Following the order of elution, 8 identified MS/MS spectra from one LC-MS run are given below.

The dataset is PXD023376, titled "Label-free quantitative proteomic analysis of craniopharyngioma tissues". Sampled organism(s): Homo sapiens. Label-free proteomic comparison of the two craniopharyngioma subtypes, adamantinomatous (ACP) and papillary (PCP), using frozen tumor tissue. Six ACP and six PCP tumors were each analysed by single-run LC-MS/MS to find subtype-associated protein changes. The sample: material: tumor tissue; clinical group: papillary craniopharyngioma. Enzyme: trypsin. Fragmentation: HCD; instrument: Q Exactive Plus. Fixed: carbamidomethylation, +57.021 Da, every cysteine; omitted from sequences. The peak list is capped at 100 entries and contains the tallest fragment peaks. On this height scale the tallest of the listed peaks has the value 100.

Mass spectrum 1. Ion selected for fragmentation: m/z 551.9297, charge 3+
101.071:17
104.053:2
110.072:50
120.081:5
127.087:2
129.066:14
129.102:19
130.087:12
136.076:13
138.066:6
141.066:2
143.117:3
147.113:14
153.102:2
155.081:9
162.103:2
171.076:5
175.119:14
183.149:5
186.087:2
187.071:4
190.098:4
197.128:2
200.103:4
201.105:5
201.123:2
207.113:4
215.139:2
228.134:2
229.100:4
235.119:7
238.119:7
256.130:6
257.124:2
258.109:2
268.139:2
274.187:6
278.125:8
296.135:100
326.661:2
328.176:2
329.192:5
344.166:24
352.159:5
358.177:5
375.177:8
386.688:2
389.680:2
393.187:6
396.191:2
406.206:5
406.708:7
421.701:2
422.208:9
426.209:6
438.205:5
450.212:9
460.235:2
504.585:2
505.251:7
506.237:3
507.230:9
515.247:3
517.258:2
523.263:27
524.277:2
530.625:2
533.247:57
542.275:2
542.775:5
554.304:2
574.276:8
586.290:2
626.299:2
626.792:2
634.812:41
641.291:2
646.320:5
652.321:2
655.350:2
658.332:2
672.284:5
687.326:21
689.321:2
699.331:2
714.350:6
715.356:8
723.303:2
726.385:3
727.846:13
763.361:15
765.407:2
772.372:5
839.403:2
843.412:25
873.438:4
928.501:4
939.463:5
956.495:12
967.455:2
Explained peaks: 175.119 y1 +R | 460.235 y4 +PGM | 517.258 y5 +G | 574.276 y6 +G | 687.326 y7 +P[+15.9949] | 344.166 y7++ | 843.412 y9 +GV | 422.208 y9++ | 586.290 y12++ +GRD | 634.812 y13++ +P | 699.331 y14++ +E | 727.846 y15++ +G | 763.361 y16++ +A | 129.066 b2 +GA | 200.103 b3 +A | 257.124 b4 +G | 967.455 b11 | 626.299 y13-NH3++ | 101.071 a2 | 939.463 a11 | 258.109 AGE internal | 426.209 PGRD internal | 104.053 Imm-M
Candidates:
- GAAGEPGRDGVP[+15.9949]GGPGMR [fairly confident]
- GAAGEPGRDGVPGGPGM[+15.9949]R [doubtful]
Modifications: oxidation on P12; Calculated mass: 1652.7689 Da; Intensity explained: 29%

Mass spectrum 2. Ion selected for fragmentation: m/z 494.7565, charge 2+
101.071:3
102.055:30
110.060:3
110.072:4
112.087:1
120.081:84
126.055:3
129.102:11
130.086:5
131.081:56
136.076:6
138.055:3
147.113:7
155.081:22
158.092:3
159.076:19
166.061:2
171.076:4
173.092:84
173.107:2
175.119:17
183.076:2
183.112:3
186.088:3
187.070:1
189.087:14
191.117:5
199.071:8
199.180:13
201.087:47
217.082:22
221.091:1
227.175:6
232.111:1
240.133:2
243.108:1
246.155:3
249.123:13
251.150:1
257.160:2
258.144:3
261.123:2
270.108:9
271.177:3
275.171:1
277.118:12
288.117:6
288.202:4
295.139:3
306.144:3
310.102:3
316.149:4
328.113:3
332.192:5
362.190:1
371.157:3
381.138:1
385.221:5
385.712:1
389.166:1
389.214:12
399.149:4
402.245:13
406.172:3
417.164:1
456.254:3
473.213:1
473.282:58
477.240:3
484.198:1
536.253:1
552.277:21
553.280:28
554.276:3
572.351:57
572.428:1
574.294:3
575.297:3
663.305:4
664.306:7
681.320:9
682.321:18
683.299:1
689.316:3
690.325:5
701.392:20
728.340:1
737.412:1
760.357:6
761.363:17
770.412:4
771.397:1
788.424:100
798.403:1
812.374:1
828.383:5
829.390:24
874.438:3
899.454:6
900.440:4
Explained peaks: 175.119 y1 +R | 288.202 y2 +L | 402.245 y3 +N | 473.282 y4 +A | 572.351 y5 +V | 701.392 y6 +E | 788.424 y7 +S | 201.087 b2 +AE | 288.117 b3 +S | 417.164 b4 +E | 158.092 y1-NH3 | 271.177 y2-NH3 | 385.221 y3-NH3 | 456.254 y4-NH3 | 770.412 y7-H2O | 771.397 y7-NH3 | 385.712 y7-H2O++ | 899.454 y8-H2O | 900.440 y8-NH3 | 183.076 b2-H2O | 270.108 b3-H2O | 399.149 b4-H2O | 683.299 b7-H2O | 173.092 a2 | 389.166 a4 | 186.088 AN internal | 189.087 ES-CO internal | 199.071 ES-H2O internal | 217.082 ES internal | 316.149 SEV internal | 102.055 Imm-E | 112.087 Imm-R-NH3
Candidates:
- AESEVANLR [confident]
Modifications: none; Calculated mass: 987.4985 Da; Intensity explained: 51%
Probably mixed in: SAFEYGGQK [z=2] - 147.113 y1 | 159.076 b2 | 275.171 y2 | 306.144 b3 | 332.192 y3 | 389.214 y4 | 552.277 y5 | 681.320 y6 | 828.383 y7

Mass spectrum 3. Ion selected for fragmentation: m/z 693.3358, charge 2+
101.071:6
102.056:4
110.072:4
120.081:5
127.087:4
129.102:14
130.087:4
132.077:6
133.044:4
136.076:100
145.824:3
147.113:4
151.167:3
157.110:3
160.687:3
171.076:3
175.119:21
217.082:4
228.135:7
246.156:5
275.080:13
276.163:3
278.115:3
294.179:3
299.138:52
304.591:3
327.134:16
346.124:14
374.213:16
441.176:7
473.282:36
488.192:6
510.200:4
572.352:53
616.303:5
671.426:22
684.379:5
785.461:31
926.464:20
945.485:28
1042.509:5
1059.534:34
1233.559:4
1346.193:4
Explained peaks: 175.119 y1 +R | 246.156 y2 +A | 374.213 y3 +Q | 473.282 y4 +V | 572.352 y5 +V | 671.426 y6 +V | 785.461 y7 +N | 945.485 y8 +C | 1059.534 y9 +N | 327.134 b2 +YY | 441.176 b3 +N | 157.110 y1-H2O | 1042.509 y9-NH3 | 299.138 a2 | 228.135 VQ internal | 275.080 NC internal | 278.115 YN internal | 488.192 NCNV internal | 101.071 Imm-Q | 133.044 Imm-C(cam) | 136.076 Imm-Y
Candidates:
- YYNCNVVVQAR [confident]
Modifications: only the fixed ones; Calculated mass: 1384.6558 Da; Intensity explained: 79%

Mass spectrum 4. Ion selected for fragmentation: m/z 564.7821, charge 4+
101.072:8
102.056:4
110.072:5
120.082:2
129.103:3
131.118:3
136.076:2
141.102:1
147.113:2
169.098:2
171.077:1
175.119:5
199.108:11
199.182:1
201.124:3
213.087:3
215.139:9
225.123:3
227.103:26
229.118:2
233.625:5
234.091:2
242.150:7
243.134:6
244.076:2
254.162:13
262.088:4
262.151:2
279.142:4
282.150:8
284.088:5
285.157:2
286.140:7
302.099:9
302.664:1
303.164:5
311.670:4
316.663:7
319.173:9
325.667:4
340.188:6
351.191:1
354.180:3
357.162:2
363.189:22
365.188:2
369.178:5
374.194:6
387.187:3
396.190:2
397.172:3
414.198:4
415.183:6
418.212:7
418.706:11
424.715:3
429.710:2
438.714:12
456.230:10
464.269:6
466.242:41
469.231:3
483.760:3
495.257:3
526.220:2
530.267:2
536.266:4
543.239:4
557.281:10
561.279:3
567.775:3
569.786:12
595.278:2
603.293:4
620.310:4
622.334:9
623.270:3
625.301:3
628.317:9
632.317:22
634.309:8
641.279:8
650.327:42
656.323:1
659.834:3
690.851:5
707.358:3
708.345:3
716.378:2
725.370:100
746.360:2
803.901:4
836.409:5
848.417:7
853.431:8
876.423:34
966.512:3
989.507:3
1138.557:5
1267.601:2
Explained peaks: 175.119 y1 +R | 262.151 y2 +S | 319.173 y3 +G | 456.230 y4 +H | 557.281 y5 +T | 279.142 y5++ | 628.317 y6 +A | 725.370 y7 +P | 363.189 y7++ | 853.431 y8 +Q | 966.512 y9 +L | 483.760 y9++ | 1138.557 y11 +GD | 569.786 y11++ | 1267.601 y12 +E | 634.309 y12++ | 690.851 y13++ +I | 803.901 y15++ +PE | 536.266 y15+++ | 254.162 b2 +PR | 466.242 b4 +PD | 233.625 b4++ | 282.150 b5++ +P | 650.327 b6 +S | 325.667 b6++ | 374.194 b7++ +P | 876.423 b8 +E | 438.714 b8++ | 989.507 b9 +I | 495.257 b9++ | 707.358 y7-H2O | 708.345 y7-NH3 | 354.180 y7-H2O++ | 836.409 y8-NH3 | 418.212 y8-H2O++ | 418.706 y8-NH3++ | 625.301 y12-H2O++ | 746.360 y14-H2O++ | 632.317 b6-H2O | 316.663 b6-H2O++ | 365.188 b7-H2O++ | 429.710 b8-H2O++ | 622.334 a6 | 141.102 PA-CO internal | 169.098 PA internal | 199.108 PE-CO internal | 201.124 DL-CO internal | 213.087 PD internal | 215.139 EI-CO internal | 225.123 EI-H2O internal | 227.103 PE internal | 229.118 DL internal | 242.150 LQ internal | 243.134 EI internal | 284.088 EGD-H2O internal | 286.140 GDL internal | 302.099 EGD internal | 340.188 PEI internal | 397.172 PDPS internal | 414.198 GDLQ internal | 415.183 IEGD internal | 469.231 PEIE internal | 623.270 PDPSPE internal | 641.279 PEIEGD internal | 101.072 Imm-Q | 102.056 Imm-E | 110.072 Imm-H
Candidates:
- PRPDPSPEIEGDLQPATHGSR [fairly confident]
Modifications: none; Calculated mass: 2255.0931 Da; Intensity explained: 87%

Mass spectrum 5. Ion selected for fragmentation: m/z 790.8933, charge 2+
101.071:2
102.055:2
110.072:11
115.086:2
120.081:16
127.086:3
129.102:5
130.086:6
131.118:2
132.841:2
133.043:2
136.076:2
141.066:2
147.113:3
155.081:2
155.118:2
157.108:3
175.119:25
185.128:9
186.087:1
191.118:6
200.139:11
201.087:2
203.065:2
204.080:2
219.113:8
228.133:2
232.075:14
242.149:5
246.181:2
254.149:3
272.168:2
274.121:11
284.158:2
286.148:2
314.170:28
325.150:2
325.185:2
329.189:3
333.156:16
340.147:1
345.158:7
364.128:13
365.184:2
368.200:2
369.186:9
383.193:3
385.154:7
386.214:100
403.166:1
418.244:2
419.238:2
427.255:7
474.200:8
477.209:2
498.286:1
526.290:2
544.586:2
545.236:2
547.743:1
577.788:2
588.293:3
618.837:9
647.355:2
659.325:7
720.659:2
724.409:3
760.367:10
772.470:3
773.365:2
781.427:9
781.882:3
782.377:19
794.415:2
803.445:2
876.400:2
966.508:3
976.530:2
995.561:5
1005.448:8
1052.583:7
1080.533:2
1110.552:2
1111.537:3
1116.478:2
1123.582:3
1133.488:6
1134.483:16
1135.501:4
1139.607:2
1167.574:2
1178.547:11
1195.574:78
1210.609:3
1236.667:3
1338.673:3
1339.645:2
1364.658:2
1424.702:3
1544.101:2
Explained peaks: 175.119 y1 +R | 386.214 y3 +PN | 1424.702 y11 | 286.148 b2 +RE | 803.445 b6 | 966.508 b7 +Y | 1080.533 b8 +N | 1195.574 b9 +D | 157.108 y1-H2O | 369.186 y3-NH3 | 1178.547 b9-NH3 | 1167.574 a9 | 781.882 parent-H2O++ | 782.377 parent-NH3++ | 101.071 Imm-Q | 102.055 Imm-E | 136.076 Imm-Y
Candidates:
- REYLLQYNDPNR [confident]
Modifications: none; Calculated mass: 1579.7743 Da; Intensity explained: 41%

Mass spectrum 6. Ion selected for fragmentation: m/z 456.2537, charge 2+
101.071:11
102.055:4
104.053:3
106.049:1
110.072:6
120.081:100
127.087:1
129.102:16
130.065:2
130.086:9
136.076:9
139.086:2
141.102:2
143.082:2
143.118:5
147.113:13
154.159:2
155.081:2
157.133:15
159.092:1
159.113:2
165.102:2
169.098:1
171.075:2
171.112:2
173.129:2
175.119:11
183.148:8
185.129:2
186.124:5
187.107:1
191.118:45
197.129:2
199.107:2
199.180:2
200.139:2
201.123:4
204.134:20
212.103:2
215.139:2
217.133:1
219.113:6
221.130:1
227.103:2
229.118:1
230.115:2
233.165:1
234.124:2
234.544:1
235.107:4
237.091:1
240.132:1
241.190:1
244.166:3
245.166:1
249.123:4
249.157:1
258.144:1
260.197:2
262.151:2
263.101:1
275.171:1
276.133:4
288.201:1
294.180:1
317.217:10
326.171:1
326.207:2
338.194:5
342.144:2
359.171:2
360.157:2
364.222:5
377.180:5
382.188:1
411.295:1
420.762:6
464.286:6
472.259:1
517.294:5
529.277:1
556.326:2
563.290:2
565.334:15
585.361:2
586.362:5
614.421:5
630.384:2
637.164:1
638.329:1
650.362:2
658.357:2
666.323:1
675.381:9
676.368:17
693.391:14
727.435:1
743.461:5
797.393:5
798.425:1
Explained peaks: 147.113 y1 +K | 204.134 y2 +G | 317.217 y3 +L | 464.286 y4 +F | 565.334 y5 +T | 693.391 y6 +Q | 219.113 b2 +AF | 129.102 y1-H2O | 130.086 y1-NH3 | 186.124 y2-H2O | 187.107 y2-NH3 | 675.381 y6-H2O | 676.368 y6-NH3 | 338.194 y6-H2O++ | 191.118 a2 | 143.118 LG-CO internal | 171.112 LG internal | 212.103 QT-H2O internal | 221.130 TF-CO internal | 230.115 QT internal | 249.123 TF internal | 276.133 FQ internal | 359.171 FQT-H2O internal | 377.180 FQT internal | 101.071 Imm-Q | 120.081 Imm-F
Candidates:
- AFQTFLGK [confident]
Modifications: none; Calculated mass: 910.4913 Da; Intensity explained: 63%

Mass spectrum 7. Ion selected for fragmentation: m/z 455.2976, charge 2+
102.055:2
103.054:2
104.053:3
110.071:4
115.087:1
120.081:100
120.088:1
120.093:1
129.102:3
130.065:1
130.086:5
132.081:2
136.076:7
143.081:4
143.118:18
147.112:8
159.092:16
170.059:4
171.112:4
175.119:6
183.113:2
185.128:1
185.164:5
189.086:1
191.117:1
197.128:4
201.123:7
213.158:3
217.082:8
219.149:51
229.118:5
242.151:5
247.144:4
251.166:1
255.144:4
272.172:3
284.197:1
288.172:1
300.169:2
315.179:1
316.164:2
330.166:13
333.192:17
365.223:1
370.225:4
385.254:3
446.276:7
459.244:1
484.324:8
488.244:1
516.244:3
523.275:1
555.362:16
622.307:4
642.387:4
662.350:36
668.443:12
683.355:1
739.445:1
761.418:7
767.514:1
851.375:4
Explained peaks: 175.119 y1 +R | 272.172 y2 +P | 385.254 y3 +L | 668.443 y6 +AVL | 171.112 b2 +LG | 242.151 b3 +A | 255.144 y2-NH3 | 143.118 a2
Candidates:
- LGAAVLLPR [fairly confident]
Modifications: none; Calculated mass: 908.5807 Da; Intensity explained: 12%

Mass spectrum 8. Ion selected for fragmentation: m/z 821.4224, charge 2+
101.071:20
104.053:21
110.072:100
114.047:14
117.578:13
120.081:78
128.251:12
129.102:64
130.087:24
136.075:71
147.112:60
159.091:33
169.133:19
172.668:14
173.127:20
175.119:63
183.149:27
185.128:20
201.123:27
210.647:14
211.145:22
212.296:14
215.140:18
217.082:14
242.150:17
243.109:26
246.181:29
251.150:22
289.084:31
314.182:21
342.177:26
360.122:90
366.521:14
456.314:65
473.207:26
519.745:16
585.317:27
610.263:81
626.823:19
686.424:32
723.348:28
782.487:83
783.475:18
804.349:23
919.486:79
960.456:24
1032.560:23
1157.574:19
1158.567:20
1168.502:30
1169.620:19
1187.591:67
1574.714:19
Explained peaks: 147.112 y1 +K | 246.181 y2 +V | 456.314 y4 +PL | 919.486 y9 | 1032.560 y10 +I | 1169.620 y11 +H | 585.317 y11++ | 289.084 b2 +[+42.0106]-MD | 360.122 b3 +A | 473.207 b4 +I | 610.263 b5 +H | 723.348 b6 +I | 129.102 y1-H2O | 130.087 y1-NH3 | 1168.502 b11-H2O | 183.149 PL-CO internal | 185.128 AI internal | 211.145 PL internal | 251.150 IH internal | 104.053 Imm-M | 110.072 Imm-H
Candidates:
- [+42.0106]-MDAIHIGMSSTPLVK [confident]
Modifications: acetylation on the N-terminus; Calculated mass: 1640.8266 Da; Intensity explained: 50%